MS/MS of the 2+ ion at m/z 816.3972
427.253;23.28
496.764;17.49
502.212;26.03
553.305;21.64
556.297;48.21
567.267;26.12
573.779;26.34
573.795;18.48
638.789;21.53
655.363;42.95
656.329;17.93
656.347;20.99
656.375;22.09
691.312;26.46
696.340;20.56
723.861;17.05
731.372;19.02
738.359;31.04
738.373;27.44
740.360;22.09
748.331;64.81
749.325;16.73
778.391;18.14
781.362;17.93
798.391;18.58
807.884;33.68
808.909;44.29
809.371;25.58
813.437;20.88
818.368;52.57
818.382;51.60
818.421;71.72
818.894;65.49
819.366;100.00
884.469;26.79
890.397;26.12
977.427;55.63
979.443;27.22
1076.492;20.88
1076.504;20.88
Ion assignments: 691.312 y6, 748.331 y7 +G, 819.366 y8 +A, 890.397 y9 +A, 977.427 y10 +S, 1076.504 y11 +V, 638.789 y13++ +AE, 427.253 b4, 556.297 b5 +E, 655.363 b6 +V, 813.437 b8 +SA, 884.469 b9 +A, 807.884 precursor-NH3++
Peptide: EIIAEVSAAGPQDM(ox)GK
Probability correct: 98%
Alternatives: none found
Mods: oxidation on M14
Molecular formula: C68H114N18O26S
Calculated monoisotopic mass: 1630.7872 Da
Precursor mass error: -4.5 ppm
Cleavages seen: 8 of 15
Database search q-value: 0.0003
Order not fixed by the main ion series: E1-I3, P11-K16

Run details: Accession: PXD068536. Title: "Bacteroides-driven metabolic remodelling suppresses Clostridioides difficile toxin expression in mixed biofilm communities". Derived from Phocaeicola dorei CL02T00C15. Recorded for this sample: strain: CL02T00C15; medium: SAB+ broth. The peptides result from digestion with trypsin. Spectra from timsTOF Pro.